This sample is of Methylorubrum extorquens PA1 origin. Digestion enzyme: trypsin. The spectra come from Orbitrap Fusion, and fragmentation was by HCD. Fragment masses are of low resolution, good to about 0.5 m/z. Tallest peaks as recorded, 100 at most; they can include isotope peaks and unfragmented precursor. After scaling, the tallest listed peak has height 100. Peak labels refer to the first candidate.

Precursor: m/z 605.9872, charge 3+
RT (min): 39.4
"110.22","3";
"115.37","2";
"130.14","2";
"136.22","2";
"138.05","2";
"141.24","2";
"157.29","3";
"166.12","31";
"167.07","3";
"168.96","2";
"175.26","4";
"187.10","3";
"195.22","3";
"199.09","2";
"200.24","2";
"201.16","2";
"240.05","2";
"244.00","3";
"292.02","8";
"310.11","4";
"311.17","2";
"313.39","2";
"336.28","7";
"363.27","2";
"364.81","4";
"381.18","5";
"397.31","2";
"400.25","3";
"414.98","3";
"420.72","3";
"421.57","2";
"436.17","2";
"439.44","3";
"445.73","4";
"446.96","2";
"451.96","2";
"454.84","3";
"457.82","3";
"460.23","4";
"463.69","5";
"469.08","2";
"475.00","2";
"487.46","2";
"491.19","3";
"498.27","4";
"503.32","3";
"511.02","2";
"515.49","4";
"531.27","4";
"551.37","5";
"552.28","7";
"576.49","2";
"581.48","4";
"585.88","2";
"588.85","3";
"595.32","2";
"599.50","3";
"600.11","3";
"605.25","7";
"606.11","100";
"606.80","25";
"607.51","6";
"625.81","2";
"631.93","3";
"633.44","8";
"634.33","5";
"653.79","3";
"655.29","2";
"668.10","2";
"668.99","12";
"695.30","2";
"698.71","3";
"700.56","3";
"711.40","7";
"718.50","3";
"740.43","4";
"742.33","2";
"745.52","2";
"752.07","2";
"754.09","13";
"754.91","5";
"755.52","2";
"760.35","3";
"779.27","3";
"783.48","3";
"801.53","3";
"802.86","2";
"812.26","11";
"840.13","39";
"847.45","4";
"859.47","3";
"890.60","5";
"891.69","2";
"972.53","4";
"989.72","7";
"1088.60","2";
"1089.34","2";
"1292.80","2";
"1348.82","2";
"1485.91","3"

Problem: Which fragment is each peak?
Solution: y2^2 166.12, y1 175.26, b2 195.22, y2-18 313.39, y6^2 336.28, b4-18 363.27, y7^2 364.81, b4 381.18, b9^2 445.73, y9^2 463.69, y4 503.32, b6 551.37, y12^2 633.44, y13^2 668.99, y7-17 711.40, y14^2 718.50, y15^2 754.09, y17^2 840.13, b9 890.60, b9 13C 891.69, b10 989.72, b11 1088.60, b16 1485.91

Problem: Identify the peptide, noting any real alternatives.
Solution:
* HGDAVAPLEVVGPAGDRR	99%

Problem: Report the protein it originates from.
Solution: DNA gyrase subunit B (gyrB, A0A2N9ARK0), residues 155 to 172.

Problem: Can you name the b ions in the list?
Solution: b2, b4, b6, b9, b10, b11 and b16.

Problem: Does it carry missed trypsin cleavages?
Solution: The enzyme failed to cut after R17, giving a count of 1.